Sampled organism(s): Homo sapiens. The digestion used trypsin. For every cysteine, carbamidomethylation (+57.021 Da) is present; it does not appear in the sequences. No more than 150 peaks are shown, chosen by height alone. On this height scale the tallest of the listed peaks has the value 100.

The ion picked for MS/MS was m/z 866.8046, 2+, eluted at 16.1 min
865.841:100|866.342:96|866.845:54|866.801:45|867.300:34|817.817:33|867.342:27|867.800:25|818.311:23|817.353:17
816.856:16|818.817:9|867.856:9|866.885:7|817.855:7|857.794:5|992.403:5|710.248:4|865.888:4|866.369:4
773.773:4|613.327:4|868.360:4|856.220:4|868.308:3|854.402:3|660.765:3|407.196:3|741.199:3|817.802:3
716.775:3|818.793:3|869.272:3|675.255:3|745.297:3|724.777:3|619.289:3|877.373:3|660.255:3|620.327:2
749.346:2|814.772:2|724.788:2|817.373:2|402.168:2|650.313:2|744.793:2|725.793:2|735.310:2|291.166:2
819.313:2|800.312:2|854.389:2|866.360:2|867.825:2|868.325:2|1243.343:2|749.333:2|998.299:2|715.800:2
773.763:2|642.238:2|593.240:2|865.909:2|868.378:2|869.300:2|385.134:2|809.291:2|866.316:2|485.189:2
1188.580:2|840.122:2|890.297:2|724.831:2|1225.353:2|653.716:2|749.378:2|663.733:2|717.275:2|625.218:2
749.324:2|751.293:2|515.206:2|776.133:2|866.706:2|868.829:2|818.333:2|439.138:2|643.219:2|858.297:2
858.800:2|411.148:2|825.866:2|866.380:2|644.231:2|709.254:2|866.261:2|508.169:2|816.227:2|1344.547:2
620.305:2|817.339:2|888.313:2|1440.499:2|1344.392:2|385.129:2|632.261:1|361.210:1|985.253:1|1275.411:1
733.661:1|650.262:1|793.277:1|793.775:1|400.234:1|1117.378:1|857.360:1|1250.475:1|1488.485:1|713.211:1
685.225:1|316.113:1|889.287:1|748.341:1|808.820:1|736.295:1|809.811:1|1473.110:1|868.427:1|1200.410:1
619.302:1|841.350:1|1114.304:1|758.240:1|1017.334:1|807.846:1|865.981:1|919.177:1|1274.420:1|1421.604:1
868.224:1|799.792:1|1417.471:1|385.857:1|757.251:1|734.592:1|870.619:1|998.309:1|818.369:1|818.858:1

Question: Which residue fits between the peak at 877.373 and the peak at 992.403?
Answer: The distance between the peaks is 115.030, which fits the residue mass of aspartate (D), 115.027.

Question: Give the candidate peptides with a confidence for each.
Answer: {"EDAES[+79.9663]EDEEEEDVK": "near certain"}

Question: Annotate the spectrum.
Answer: y3 (361.210), y5 (619.289), y6 (748.341), y7 (877.373), y8 (992.403), y11 (1417.471), y11²⁺ (709.254), b3 (316.113), b6 (741.199), b7 (856.220), b8 (985.253), b9 (1114.304), b10 (1243.343), y11-H3PO4²⁺ (660.255), y13-H2O²⁺ (793.277), b6-H3PO4 (643.219), b7-H3PO4 (758.240), b10-H2O (1225.353), b11-H3PO4 (1274.420), b13-H3PO4 (1488.485), parent-H3PO4²⁺ (817.817), parent-H2O²⁺ (857.794), parent²⁺ (866.801), y13-H2O²⁺ iso1 (793.775), parent-H3PO4²⁺ iso1 (818.311), parent-H2O²⁺ iso1 (858.297), parent-H2O²⁺ iso2 (858.800), parent²⁺ iso1 (867.300), parent²⁺ iso2 (867.800)

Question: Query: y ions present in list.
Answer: y3, y5, y6, y7, y8 and y11.

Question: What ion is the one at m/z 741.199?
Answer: m/z: 741.199 | Ion: b6 | Description: the first 6 residues (EDAESE), charge 1+

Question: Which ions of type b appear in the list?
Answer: b3, b6, b7, b8, b9 and b10.